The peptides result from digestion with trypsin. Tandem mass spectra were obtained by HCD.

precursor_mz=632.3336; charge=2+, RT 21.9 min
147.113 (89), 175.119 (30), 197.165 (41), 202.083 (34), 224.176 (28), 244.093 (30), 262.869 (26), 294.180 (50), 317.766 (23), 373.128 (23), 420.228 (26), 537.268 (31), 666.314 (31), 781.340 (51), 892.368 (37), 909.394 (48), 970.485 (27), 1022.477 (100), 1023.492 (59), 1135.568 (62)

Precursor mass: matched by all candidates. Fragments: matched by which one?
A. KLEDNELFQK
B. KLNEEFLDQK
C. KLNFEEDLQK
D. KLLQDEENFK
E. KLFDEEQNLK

Answer: D (KLLQDEENFK). Number of matched b and y ions: 3 for A, 3 for B, 3 for C, 9 for D and 3 for E.

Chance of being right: 99%
Labelled peaks:
y1	147.113
b2-H2O	224.176
int QD	244.093
y2	294.180
y4	537.268
y5	666.314
y6	781.340
y7-NH3	892.368
y7	909.394
b8	970.485
y8	1022.477
y9	1135.568